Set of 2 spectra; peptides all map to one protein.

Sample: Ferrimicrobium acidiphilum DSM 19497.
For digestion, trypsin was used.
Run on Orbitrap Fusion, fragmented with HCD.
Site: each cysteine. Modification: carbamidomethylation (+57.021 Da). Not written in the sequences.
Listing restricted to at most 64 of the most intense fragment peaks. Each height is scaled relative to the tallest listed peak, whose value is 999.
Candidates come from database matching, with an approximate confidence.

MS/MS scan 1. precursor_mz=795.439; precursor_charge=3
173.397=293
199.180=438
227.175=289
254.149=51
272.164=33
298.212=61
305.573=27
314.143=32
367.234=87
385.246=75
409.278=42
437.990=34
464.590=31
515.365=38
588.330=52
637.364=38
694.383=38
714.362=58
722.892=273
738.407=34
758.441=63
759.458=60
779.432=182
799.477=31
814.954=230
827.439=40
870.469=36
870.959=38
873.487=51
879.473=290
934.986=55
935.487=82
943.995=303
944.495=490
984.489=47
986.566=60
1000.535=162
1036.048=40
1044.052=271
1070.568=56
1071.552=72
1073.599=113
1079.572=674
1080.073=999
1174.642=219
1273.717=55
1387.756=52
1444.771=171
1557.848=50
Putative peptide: LIASLEEALGNVTSLDQDKVLR (confidence 0.99)
Fragment matches:
y20 2+ iso1 1080.073
y20 2+ 1079.572
y17 2+ iso1 944.495
a2 199.180
y17 2+ 943.995
y16 2+ 879.473
b2 227.175
y13 2+ 722.892
y19 2+ 1044.052
y15 2+ 814.954
y10 1174.642
y14 2+ 779.432
y13 1444.771
y18 2+ 1000.535
y9 1073.599
b4-H2O 367.234
y17-NH3 2+ 935.487
b4 385.246
y6 758.441
b3 298.212
y8 986.566
y20-H2O 2+ 1070.568
y17-H2O 2+ 934.986
y11 1273.717
y12 1387.756
y7 873.487
y14 1557.848
b8 827.439
y12 2+ 694.383
y11 2+ 637.364
y4 515.365
y16-NH3 2+ 870.959
y16-H2O 2+ 870.469
b7-H2O 738.407

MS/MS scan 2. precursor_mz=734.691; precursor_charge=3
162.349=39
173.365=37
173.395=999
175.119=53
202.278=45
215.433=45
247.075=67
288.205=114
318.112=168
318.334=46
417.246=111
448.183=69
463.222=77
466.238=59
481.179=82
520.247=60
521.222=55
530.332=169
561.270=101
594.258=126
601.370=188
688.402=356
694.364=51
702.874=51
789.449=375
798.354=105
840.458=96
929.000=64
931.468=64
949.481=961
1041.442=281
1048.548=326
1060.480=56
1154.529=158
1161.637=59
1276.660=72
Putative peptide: MDAYLGFQDLVCTSALELR (confidence 0.99)
Fragment matches:
y8 949.481
y7 789.449
y6 688.402
y9 1048.548
b9 1041.442
y5 601.370
y4 530.332
b3 318.112
b10 1154.529
b5 594.258
y2 288.205
y3 417.246
b7 798.354
b4 481.179
internal DAYL 463.222
y11 1276.660
internal GFQD 448.183
b2 247.075
y8-H2O 931.468
y8-H2O 2+ 466.238
y10 1161.637
y1 175.119
y12 2+ 702.874

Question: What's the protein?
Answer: NAD-specific glutamate dehydrogenase (gdhB, A0A0D8FYP6).